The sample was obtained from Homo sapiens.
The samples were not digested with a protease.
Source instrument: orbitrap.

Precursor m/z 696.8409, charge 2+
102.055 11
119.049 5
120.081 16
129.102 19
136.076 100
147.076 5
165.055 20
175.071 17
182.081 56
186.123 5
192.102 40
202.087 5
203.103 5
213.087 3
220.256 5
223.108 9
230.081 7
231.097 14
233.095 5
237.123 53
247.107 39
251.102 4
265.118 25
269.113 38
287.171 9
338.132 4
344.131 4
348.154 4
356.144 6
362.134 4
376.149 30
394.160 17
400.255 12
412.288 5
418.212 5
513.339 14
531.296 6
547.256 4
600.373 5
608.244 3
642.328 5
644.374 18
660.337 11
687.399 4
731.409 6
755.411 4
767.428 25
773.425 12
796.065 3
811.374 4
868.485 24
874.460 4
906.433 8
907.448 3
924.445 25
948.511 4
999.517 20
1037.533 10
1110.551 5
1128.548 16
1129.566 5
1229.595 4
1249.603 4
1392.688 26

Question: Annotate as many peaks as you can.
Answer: 182.081 [y1], 269.113 [y2], 356.144 [y3], 767.428 [y7], 868.485 [y8], 999.517 [y9], 1128.548 [y10], 1229.595 [y11], 265.118 [b2], 394.160 [b3], 924.445 [b8], 1037.533 [b9], 251.102 [y2-18], 338.132 [y3-18], 1110.551 [y10-18], 247.107 [b2-18], 376.149 [b3-18], 608.244 [b5-18], 906.433 [b8-18], 237.123 [a2], 147.076 [SS-28 internal], 175.071 [SS internal], 186.123 [GK internal], 203.103 [TE-28 internal], 213.087 [TE-18 internal], 231.097 [TE internal], 233.095 [MT internal], 287.171 [TGK internal], 400.255 [TGKL internal], 412.288 [GKLI internal], 418.212 [MTGK internal], 102.055 [E immonium], 136.076 [Y immonium]

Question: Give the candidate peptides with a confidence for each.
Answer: YTEMTGKLISSY
How sure: 99%

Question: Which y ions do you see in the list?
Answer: y1, y2, y3, y7, y8, y9, y10 and y11.

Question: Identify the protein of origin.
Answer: Transmembrane protein 209 (TMEM209, Q96SK2), residues 44 to 55.

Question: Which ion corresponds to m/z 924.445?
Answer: That peak, m/z 924.445, is b8: the first 8 residues (YTEMTGKL), charge 1+.